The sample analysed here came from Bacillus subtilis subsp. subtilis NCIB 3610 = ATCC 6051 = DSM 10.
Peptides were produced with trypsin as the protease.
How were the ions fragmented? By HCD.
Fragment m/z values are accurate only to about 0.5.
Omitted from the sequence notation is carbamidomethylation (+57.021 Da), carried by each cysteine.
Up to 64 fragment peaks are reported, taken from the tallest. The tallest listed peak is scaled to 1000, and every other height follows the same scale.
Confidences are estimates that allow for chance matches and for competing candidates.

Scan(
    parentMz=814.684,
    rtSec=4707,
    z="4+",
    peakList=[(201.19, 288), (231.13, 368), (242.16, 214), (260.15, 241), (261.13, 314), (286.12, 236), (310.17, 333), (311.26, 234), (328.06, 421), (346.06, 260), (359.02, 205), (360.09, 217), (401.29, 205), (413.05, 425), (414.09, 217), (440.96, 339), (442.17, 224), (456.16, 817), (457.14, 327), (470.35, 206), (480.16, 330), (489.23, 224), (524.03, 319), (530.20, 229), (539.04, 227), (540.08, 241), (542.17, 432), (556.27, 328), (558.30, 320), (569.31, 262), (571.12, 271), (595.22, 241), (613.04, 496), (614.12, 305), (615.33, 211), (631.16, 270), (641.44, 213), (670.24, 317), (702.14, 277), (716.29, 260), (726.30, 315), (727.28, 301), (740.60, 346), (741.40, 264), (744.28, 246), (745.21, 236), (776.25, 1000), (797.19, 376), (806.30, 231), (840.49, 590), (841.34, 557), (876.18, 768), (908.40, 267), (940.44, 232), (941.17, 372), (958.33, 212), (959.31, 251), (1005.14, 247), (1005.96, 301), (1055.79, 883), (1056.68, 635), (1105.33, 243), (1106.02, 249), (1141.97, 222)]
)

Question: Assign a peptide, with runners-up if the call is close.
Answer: ETDITALMTAVTEEAEASLNRTPELLPVLK, probability 99%

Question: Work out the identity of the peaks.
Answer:
231.13  b2
242.16  y2-H2O
260.15  y2
346.06  b3
359.02  y3
456.16  y4
457.14  y4 13C
569.31  y5
631.16  b6
740.60  y13++
744.28  b7
776.25  y14++
840.49  y15++
876.18  y16++
908.40  y8
940.44  y17++
1005.14  y18++
1055.79  y19++
1105.33  y20++